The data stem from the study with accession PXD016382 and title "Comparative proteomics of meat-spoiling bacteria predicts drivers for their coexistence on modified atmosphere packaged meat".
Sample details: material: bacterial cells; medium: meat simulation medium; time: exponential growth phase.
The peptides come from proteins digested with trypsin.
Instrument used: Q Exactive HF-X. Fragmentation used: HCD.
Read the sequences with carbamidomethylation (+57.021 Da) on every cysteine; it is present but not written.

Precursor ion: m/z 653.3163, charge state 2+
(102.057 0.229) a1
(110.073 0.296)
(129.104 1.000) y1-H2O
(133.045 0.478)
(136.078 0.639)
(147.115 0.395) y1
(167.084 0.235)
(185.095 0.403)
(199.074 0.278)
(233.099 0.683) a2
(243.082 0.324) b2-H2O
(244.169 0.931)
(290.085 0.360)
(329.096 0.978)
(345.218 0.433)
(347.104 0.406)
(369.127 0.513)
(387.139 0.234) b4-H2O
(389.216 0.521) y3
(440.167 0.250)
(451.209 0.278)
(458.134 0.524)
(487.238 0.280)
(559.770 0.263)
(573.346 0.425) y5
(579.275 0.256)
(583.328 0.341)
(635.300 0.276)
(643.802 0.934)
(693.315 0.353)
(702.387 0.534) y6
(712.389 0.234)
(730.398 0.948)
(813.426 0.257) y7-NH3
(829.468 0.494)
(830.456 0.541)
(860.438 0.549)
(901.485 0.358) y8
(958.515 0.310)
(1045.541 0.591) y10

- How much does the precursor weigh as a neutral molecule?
  Evaluating 2 × (m/z − 1.00728) gives 1304.618 Da.

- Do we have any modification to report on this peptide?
  No, none.

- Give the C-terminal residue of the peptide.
  Residue: lysine (K).

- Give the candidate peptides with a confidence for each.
  EMGSAQEALNQK 99%

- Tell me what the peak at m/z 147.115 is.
  The ion observed at m/z 147.115 is y1. It represents the last residue (K), charge 1+.